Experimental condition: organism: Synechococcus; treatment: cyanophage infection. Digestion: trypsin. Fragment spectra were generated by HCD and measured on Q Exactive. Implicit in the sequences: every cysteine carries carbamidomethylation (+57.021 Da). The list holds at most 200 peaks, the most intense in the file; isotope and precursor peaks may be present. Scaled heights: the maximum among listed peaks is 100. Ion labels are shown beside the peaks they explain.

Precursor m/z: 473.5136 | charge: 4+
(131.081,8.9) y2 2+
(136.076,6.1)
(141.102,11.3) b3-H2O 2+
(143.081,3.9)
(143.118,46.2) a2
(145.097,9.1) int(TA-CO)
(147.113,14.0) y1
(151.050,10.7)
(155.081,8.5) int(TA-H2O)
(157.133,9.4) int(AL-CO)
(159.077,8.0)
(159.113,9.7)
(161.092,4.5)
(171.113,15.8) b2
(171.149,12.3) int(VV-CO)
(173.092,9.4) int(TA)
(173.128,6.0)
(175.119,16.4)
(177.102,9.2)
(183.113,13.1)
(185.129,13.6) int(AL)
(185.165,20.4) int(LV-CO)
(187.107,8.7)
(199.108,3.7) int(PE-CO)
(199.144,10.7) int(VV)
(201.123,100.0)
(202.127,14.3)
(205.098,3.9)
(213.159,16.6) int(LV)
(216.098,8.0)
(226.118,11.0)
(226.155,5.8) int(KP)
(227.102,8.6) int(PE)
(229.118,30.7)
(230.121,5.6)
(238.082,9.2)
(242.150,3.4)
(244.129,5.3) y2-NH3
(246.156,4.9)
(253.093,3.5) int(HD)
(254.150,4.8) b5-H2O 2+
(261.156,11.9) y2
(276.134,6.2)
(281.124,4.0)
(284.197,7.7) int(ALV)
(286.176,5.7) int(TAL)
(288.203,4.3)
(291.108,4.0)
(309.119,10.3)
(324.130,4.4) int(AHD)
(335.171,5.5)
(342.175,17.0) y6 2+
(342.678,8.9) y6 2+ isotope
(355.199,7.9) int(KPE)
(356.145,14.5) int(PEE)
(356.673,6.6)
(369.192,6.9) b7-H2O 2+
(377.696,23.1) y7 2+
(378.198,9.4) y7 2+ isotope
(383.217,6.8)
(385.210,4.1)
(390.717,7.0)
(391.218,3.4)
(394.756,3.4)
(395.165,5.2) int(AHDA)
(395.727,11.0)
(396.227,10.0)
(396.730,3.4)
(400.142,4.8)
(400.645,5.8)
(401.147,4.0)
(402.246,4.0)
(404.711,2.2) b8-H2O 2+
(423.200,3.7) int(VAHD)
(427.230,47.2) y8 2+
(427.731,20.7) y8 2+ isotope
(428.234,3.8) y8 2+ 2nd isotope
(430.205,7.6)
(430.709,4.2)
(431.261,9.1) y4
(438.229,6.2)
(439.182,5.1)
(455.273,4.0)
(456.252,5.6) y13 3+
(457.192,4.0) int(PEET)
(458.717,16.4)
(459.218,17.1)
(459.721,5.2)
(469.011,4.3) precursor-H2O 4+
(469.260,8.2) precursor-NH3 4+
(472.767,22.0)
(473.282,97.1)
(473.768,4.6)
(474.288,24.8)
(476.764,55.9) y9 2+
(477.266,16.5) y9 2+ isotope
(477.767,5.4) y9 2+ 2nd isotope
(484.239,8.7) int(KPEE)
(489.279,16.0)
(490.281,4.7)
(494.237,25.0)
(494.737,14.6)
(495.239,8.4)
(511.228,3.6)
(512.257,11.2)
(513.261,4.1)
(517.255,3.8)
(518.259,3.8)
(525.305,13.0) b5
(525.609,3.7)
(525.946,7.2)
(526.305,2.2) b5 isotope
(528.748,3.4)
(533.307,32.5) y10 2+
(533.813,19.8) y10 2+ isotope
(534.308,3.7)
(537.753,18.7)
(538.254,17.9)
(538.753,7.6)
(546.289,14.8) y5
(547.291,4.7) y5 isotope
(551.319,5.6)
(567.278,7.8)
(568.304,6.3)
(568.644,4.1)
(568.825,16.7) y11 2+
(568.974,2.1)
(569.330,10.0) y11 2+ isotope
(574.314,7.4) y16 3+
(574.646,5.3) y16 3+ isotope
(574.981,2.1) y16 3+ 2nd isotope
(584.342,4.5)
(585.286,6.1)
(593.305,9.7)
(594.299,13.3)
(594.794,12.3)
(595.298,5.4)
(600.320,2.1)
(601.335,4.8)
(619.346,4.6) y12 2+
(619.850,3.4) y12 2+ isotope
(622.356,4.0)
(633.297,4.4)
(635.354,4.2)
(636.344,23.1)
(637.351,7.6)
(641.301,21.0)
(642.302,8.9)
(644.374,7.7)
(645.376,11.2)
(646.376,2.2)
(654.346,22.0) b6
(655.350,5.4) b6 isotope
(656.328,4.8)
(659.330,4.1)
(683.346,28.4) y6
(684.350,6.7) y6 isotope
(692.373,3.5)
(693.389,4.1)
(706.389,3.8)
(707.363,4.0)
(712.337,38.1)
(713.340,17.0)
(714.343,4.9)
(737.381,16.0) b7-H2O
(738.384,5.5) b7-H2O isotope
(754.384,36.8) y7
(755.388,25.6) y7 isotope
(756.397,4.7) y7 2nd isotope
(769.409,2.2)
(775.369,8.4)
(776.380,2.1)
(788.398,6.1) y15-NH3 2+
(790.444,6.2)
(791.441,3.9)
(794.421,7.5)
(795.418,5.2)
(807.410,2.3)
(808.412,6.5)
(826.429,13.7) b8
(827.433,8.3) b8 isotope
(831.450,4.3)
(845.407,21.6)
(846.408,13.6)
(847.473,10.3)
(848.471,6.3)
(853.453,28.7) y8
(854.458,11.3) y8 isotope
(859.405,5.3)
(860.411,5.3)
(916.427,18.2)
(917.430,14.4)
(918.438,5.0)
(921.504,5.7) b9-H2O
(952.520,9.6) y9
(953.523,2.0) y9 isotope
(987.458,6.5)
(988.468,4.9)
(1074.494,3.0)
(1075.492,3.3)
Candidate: GLKPEETALVVAHDAVNK
Probability correct: 0.99
Elemental formula: C83H139N23O27; Calculated mass: 1890.0211 Da; Explained intensity: 44%; Cleavages seen: 13 of 17; Residues the ladder does not order: G1-L2, K3-E5, A15-V16
Looks chimeric with: DLLSAGFAEEHAR (3+, m/z 472.57): y1 175.119, b2 229.118, y2 246.156, y3 383.217, y4 512.257, y5 641.301, y6 712.337, y7 859.405, y8 916.427, y9 987.458, y10 1074.494